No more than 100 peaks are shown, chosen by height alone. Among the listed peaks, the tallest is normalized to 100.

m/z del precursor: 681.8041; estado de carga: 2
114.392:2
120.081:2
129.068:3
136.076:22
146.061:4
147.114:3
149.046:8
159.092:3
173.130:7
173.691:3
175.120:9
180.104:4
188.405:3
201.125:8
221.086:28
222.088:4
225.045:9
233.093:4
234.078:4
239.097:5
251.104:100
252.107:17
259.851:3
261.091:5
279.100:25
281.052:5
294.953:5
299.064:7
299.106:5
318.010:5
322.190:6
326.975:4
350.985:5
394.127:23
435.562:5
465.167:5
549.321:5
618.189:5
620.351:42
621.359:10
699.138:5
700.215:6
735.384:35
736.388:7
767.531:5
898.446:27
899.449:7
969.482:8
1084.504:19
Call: DYDAYDAQVFR
Match confidence: confident
Could also be: none in contention
Modified residues: none
Elemental formula: C61H83N15O21
Precursor error: +3.6 ppm
Protein match: GATOR1 complex protein DEPDC5 (DEPDC5, O75140)
Precursor neutral mass: 1361.594 Da
Peak annotations: immonium F 120.081; immonium Y 136.076; y1 175.120; a2 251.104; a2 isotope 252.107; b2-H2O 261.091; b2 279.100; y2 322.190; b3 394.127; b4 465.167; y4 549.321; y5 620.351; y5 isotope 621.359; y6 735.384; y6 isotope 736.388; y7 898.446; y7 isotope 899.449; y8 969.482; y9 1084.504

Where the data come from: Species sampled: Homo sapiens. Fragmented by HCD.